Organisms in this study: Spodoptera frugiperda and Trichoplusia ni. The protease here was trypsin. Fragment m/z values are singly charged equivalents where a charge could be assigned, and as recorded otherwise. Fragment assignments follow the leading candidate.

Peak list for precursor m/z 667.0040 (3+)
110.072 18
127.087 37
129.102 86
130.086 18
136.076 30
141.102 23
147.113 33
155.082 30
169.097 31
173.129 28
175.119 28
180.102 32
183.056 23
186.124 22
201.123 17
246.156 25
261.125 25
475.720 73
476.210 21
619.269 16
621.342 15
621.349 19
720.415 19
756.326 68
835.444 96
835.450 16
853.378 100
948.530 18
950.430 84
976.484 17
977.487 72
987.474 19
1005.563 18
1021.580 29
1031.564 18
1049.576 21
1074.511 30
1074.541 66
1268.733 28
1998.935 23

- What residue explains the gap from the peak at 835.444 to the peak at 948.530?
  The two peaks differ by 113.086; this matches leucine or isoleucine (L/I), residue mass 113.084.

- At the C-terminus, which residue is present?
  Arginine [R].

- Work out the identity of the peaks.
  853.378 = y7, 835.444 = b9, 950.430 = y8, 475.720 = y8++, 756.326 = y6, 169.097 = internal PA, 1021.580 = a11, 175.119 = y1, 246.156 = y2, 141.102 = internal PA-CO, 1049.576 = b11, 720.415 = b8, 621.349 = b7, 1031.564 = b11-H2O, 948.530 = b10, 110.072 = imm. H, 619.269 = y5

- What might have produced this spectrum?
  GRPPAAAVDLTPPHEDEAR, firm

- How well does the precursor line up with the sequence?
  Error in ppm: -0.9 (calculated m/z 667.0046).

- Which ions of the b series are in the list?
  b7, b8, b9, b10 and b11.